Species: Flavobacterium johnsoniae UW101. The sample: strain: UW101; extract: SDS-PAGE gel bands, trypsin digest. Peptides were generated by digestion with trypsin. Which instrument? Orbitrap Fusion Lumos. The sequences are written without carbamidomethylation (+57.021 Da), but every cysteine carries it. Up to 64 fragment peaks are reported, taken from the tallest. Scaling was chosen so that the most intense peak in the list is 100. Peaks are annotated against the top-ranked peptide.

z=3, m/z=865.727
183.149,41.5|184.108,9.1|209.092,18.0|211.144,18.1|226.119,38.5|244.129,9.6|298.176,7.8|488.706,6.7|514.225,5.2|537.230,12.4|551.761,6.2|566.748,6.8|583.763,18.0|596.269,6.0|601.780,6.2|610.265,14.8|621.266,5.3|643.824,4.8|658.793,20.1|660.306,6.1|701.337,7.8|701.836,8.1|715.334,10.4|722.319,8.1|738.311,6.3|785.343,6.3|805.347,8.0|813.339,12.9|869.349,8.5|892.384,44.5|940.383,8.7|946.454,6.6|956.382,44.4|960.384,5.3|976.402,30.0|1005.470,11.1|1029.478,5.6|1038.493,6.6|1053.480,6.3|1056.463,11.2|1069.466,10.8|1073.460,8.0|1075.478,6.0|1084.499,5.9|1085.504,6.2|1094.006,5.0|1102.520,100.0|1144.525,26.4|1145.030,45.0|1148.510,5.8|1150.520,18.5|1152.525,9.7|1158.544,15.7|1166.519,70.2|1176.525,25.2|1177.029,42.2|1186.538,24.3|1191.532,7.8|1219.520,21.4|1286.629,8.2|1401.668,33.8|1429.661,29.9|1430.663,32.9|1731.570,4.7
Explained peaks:
621.266 y5
722.319 y6 +T
869.349 y7 +M(+15.99)
956.382 y8 +S
1069.466 y9 +I
1166.519 y10 +P
583.763 y10++
1176.525 y20++
244.129 b2 +DK
1056.463 b9
1219.520 b10 +Y
610.265 b10++
658.793 b11++ +P
1429.661 b12 +I
715.334 b12++
805.347 y7-CH4SO
892.384 y8-CH4SO
1005.470 y9-CH4SO
1102.520 y10-CH4SO
1148.510 y10-H2O
551.761 y10-CH4SO++
1144.525 y20-CH4SO++
226.119 b2-H2O
1191.532 a10
1401.668 a12
298.176 PIS internal
1145.030 y20-CH4SO++ iso1
1177.029 y20++ iso1
1430.663 b12 iso1
Call: DKPDEERGEYPIPISM(+15.99)TEEMGR - fair; or DKPDEERGEYPIPISMTEEM(+15.99)GR - speculative
Localization is not certain.
Protein: YD repeat protein (Fjoh_2667, A5FDH9)
Location: 118-139
Protein's organism: Flavobacterium johnsoniae